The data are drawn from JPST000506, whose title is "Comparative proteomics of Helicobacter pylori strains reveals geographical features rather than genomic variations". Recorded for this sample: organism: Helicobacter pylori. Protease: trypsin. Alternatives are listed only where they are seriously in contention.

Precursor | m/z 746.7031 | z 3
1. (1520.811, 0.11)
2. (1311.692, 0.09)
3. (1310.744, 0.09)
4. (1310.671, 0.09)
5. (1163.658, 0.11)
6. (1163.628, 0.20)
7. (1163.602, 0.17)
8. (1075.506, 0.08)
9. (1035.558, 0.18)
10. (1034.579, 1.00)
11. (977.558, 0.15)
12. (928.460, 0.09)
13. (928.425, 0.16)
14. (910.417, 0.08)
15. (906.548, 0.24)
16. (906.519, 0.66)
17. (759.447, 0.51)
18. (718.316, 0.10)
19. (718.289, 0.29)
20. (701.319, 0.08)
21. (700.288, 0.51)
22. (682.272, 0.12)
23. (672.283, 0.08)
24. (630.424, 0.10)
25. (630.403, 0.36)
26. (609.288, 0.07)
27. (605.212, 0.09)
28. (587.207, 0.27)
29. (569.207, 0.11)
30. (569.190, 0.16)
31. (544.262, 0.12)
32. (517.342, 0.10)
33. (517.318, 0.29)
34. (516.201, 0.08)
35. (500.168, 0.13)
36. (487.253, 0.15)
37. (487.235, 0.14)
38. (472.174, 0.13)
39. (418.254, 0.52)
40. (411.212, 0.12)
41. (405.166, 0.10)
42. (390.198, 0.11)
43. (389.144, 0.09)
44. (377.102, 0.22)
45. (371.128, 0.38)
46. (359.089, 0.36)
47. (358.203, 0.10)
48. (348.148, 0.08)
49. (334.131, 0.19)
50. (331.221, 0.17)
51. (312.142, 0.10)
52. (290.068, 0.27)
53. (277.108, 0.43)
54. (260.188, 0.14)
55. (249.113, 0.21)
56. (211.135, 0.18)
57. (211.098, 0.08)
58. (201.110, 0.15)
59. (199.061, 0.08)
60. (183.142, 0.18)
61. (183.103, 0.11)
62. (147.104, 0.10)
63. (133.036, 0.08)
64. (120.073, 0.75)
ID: EVC[Carbamidomethyl]ESLPLFEGAFELVSALK
Est. probability: 75%
Could also be: EVC[Carbamidomethyl]ESLPLFEGAFDLISALK (20%)
The evidence is split between these peptides.
Interpreted peaks under the best match: 389.144 is b3+, 390.198 is internal LFE, 418.254 is y4+, 487.253 is internal PLFE, 500.168 is b4-H2O+, 517.342 is y5+, 587.207 is b5-H2O+, 605.212 is b5+, 630.424 is y6+, 700.288 is b6-H2O+, 718.316 is b6+, 759.447 is y7+, 906.519 is y8+, 910.417 is b8-H2O+, 928.460 is b8+, 977.558 is y9+, 1034.579 is y10+, 1075.506 is b9+, 1163.628 is y11+, 1310.671 is y12+, 1520.811 is y14+